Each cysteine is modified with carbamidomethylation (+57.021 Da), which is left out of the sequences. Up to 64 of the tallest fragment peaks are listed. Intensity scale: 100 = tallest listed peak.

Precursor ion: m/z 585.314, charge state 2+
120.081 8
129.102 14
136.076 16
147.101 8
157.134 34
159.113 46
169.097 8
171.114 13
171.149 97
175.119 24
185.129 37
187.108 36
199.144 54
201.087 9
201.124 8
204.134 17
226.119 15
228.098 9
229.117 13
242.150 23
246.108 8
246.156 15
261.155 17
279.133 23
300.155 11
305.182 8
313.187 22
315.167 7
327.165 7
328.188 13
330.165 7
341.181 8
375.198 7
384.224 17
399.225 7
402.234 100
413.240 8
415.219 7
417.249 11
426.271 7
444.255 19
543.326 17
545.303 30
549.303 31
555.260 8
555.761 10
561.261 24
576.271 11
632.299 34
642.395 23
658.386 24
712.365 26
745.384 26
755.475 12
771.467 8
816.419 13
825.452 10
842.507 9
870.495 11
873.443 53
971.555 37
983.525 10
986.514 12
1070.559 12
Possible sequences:
1. VSGTLYFPTGK, probability 99%
Modified residues: none
Share of listed intensity explained: 31%
Bond coverage: 8 of 10
Taxon: Chlamydomonas reinhardtii
Precursor neutral mass: 1168.613 Da
Fragment ions: 120.081 -> imm F, 129.102 -> y1-H2O, 136.076 -> imm Y, 159.113 -> a2, 169.097 -> b2-H2O, 187.108 -> b2, 204.134 -> y2, 226.119 -> b3-H2O, 228.098 -> int(SGT-H2O), 246.108 -> int(SGT), 305.182 -> y3, 327.165 -> b4-H2O, 384.224 -> y4-H2O, 402.234 -> y4, 549.303 -> y5, 712.365 -> y6, 825.452 -> y7, 983.525 -> y9, 1070.559 -> y10
Likely co-fragmented peptide: VVEALLGAGVNK (2+, m/z 585.35): 199.144 -> b2, 261.155 -> y2, 328.188 -> b3, 399.225 -> b4, 417.249 -> y4, 545.303 -> y6, 658.386 -> y7, 842.507 -> y9, 971.555 -> y10

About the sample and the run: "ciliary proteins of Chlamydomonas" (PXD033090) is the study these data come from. Derived from Chlamydomonas reinhardtii. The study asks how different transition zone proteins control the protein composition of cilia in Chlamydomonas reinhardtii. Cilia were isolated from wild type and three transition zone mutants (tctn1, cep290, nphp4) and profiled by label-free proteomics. Conditions of this sample: strain: 21gr (CC-1690, mt+); genotype: wild type; material: cilia. The proteins underwent trypsin digestion. Peptides were fragmented with HCD and the spectra were recorded on Q Exactive HF.